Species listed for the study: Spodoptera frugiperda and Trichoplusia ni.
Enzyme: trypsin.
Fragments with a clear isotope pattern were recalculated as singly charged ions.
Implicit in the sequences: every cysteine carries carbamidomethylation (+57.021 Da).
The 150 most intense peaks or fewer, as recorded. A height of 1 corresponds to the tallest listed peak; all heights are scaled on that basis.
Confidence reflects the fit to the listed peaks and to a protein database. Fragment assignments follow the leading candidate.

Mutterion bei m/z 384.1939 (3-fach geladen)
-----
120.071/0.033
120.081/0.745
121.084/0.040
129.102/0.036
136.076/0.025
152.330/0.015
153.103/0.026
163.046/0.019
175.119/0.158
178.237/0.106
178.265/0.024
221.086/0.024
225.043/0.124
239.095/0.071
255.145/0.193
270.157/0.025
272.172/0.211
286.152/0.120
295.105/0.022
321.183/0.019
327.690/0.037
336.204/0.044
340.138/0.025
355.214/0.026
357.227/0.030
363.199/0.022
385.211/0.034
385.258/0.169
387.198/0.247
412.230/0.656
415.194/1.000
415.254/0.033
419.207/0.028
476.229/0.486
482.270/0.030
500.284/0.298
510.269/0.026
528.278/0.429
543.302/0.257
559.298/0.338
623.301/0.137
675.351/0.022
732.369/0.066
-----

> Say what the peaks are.
175.119 is y1, 272.172 is y2, 419.207 is y3, 476.229 is y4, 623.301 is y5, 286.152 is b2, 415.194 is b3, 528.278 is b4, 675.351 is b5, 732.369 is b6, 255.145 is y2-17, 412.230 is y4-64, 559.298 is y5-64, 510.269 is b4-18, 387.198 is a3, 500.284 is a4, 120.081 is immonium F, 121.084 is immonium F iso1

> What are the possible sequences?
REELFGM(+15.99)PR
Assignment confidence: 0.99
Runners-up: none found

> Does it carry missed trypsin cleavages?
It contains 1, located after R1.

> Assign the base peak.
The ion at m/z 415.194 is b3, corresponding to the first 3 residues (REE), charge 1+.

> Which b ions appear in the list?
b2, b3, b4, b5 and b6.

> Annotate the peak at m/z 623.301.
Peak at m/z 623.301, assigned y5: the last 5 residues (FGMPR), charge 1+.